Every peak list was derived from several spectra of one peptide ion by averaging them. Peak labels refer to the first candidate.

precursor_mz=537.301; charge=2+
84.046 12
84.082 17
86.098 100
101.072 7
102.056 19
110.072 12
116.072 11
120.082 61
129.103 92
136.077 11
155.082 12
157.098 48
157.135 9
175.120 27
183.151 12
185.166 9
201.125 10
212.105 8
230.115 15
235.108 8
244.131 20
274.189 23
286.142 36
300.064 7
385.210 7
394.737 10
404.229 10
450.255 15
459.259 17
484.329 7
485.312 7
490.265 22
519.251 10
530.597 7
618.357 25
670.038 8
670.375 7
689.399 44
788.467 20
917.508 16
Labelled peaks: 175.120 y1 +R | 274.189 y2 +V | 490.265 y4 +SE | 618.357 y5 +K | 689.399 y6 +A | 788.467 y7 +V | 394.737 y7^2 | 917.508 y8 +E | 459.259 y8^2 | 157.098 b2 +GV | 286.142 b3 +E | 385.210 b4 +V | 129.103 a2 | 84.046 E-H2O immonium | 84.082 K-NH3 immonium | 102.056 E immonium
Rank 1: GVEVAKSEVR
Confidence in the match: very strong, 99%
Modified residues: none | From protein: Large ribosomal subunit protein bL9 (rplI, P0A7R1) | Position in protein: 107-116 | Residues whose order the peaks leave open: G1-V2, S7-E8

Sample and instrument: Species sampled: Escherichia coli. Fragmentation was carried out by HCD.